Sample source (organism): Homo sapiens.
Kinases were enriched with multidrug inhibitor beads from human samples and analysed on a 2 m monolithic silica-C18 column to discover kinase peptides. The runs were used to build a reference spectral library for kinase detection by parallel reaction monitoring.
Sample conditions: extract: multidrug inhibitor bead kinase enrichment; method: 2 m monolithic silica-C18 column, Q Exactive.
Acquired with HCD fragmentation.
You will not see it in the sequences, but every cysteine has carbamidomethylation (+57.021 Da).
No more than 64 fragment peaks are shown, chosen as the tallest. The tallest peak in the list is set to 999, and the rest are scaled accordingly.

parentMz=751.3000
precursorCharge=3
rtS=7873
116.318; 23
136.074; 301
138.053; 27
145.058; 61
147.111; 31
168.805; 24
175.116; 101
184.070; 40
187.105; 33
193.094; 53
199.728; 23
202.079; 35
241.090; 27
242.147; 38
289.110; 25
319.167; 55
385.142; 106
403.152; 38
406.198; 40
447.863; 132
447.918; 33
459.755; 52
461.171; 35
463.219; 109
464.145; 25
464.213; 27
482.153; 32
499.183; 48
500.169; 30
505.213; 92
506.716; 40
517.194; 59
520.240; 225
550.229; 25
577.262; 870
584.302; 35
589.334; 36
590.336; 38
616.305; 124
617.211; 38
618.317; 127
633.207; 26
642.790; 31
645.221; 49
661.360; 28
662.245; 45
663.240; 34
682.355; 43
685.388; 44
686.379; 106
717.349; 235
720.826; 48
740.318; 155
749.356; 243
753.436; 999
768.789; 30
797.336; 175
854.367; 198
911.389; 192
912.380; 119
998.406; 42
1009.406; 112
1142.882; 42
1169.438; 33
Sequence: SGGSGGNYGGGSGSGGGSGGGYGGGSGSR at M+1
Assignment confidence: 0.90
Modified residues: none | Calculated mass: 2249.8918 Da | Matched intensity: 47% | Bond coverage: 16 of 28 | Protein match: Keratin, type I cytoskeletal 9 (KRT9, P35527) | Taxon: Homo sapiens | Stretches of unproven order: S1-G2, Y8-G17, G27-S28
Annotated peaks:
m/z 136.074: imm(Y)
m/z 145.058: b2+
m/z 175.116: y1+
m/z 184.070: b3-H2O+
m/z 202.079: b3+
m/z 289.110: b4+
m/z 319.167: y3+
m/z 385.142: b6-H2O+
m/z 403.152: b6+
m/z 406.198: y4+
m/z 463.219: y5+
m/z 499.183: b7-H2O+
m/z 500.169: b7-NH3+
m/z 517.194: b7+
m/z 520.240: y6+
m/z 577.262: y7+
m/z 662.245: b8-H2O+
m/z 740.318: y8+
m/z 797.336: y9+
m/z 854.367: y10+
m/z 911.389: y11+
m/z 998.406: y12+